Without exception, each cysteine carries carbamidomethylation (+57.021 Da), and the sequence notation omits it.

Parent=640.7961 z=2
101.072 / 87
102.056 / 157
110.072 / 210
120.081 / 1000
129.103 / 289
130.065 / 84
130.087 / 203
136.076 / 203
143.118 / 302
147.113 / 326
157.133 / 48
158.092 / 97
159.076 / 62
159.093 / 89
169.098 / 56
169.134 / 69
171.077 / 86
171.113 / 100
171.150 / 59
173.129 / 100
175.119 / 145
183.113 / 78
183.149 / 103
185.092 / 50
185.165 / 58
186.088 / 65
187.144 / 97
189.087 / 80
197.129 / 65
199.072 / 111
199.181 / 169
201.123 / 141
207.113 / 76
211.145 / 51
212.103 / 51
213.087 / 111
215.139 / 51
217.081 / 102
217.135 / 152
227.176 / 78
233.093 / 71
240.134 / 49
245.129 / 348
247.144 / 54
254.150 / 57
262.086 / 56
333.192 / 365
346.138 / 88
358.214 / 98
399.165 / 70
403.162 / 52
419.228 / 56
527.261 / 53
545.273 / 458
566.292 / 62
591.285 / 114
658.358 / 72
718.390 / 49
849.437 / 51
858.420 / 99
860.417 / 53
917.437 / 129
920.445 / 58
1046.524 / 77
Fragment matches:
147.113 → y1+
333.192 → y2+
545.273 → y4+
658.358 → y5+
860.417 → y7+
917.437 → y8+
217.081 → b2+
129.103 → y1-H2O+
130.087 → y1-NH3+
527.261 → y4-H2O+
199.072 → b2-H2O+
346.138 → b3-H2O+
403.162 → b4-H2O+
102.056 → a1+
189.087 → a2+
183.149 → int(IP-CO)
185.092 → int(PD-CO)
211.145 → int(IP)
213.087 → int(PD)
399.165 → int(PDW)
120.081 → Imm-F
159.093 → Imm-W
Match: ESFGSDIPDWK
Est. probability: 99%
Not ruled out: none
Modified residues: none | Precursor mass error: +4.3 ppm | Share of listed intensity explained: 50% | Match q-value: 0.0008 | Protein match: UDP-glucuronosyltransferase (ugt-26, H2KYQ0) | Protein positions: 234-244 | Protein's organism: Caenorhabditis elegans | Stretches of unproven order: E1-S2, S5-D6, P8-D9

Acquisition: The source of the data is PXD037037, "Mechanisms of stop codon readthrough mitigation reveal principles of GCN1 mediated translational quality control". Organisms in this study: Caenorhabditis elegans and Homo sapiens. Protein digestion was performed with trypsin. The measurements used Q Exactive HF as the mass spectrometer and HCD for fragmentation.